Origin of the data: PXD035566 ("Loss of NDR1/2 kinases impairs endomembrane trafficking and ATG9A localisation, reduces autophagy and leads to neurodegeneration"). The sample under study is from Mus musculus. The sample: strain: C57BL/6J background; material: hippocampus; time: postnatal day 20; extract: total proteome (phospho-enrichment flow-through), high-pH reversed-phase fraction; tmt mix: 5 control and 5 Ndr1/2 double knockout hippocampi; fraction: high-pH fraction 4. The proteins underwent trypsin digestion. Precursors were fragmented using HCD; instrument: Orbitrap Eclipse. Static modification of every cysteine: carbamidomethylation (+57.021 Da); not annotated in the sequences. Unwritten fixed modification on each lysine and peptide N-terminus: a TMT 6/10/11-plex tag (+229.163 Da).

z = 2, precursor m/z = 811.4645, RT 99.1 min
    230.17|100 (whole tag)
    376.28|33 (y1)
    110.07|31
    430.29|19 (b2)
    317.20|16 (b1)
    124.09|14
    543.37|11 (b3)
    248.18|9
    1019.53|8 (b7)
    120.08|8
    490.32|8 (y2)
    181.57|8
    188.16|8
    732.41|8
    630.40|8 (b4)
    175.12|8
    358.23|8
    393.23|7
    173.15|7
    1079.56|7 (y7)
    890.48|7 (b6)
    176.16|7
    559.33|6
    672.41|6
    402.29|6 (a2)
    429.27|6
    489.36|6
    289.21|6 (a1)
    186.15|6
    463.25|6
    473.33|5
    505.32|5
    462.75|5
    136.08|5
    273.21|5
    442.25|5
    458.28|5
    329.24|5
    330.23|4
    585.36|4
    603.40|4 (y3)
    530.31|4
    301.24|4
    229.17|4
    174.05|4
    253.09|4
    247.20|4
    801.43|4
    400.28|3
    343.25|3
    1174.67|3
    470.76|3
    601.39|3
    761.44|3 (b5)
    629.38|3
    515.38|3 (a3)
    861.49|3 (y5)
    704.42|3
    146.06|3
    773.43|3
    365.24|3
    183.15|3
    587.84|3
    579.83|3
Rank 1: SLISMEEINK
Confidence in the match: near certain, 99%
Elemental formula: C65[13C]8H126N14[15N]2O22S
Precursor error: -1.1 ppm
Explained intensity: 47%
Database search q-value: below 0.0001
Protein match: Translin-associated protein X (Tsnax, Q9QZE7)
Residues: 141-150
Taxon: Mus musculus
Precursor neutral mass: 1620.914 Da
Stretches of unproven order: none